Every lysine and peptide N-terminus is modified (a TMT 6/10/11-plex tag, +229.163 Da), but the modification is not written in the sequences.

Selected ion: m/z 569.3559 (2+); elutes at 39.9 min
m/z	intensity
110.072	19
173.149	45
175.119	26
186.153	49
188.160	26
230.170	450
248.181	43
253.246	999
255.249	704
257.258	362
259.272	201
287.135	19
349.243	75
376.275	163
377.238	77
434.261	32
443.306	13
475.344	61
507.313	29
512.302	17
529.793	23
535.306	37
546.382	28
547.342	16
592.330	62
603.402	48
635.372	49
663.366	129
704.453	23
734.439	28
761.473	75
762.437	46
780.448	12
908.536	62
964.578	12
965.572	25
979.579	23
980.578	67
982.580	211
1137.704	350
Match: FGTGAVK [0.99]
PTMs: only the fixed ones | Formula: C47[13C]8H90N10[15N]2O13 | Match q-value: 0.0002 | Taxon: Pisum sativum
Fragment assignments:
110.072	19	n/a
173.149	45	n/a
175.119	26	n/a
186.153	49	n/a
188.160	26	n/a
230.170	450	cleaved tag
248.181	43	n/a
253.246	999	n/a
255.249	704	n/a
257.258	362	n/a
259.272	201	n/a
287.135	19	n/a
349.243	75	a_1
376.275	163	y_1
377.238	77	b_1
434.261	32	b_2
443.306	13	n/a
475.344	61	y_2
507.313	29	a_3
512.302	17	n/a
529.793	23	n/a
535.306	37	b_3
546.382	28	y_3
547.342	16	n/a
592.330	62	b_4
603.402	48	y_4
635.372	49	a_5
663.366	129	b_5
704.453	23	y_5
734.439	28	a_6
761.473	75	y_6
762.437	46	b_6
780.448	12	n/a
908.536	62	n/a
964.578	12	n/a
965.572	25	n/a
979.579	23	n/a
980.578	67	n/a
982.580	211	n/a
1137.704	350	p

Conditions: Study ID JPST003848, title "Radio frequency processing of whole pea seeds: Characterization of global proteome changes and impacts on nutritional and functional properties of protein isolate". Origin (species): Lathyrus oleraceus subsp. oleraceus. Sample details: material: seed protein isolate. For digestion, trypsin was used. Spectra were acquired on Q Exactive.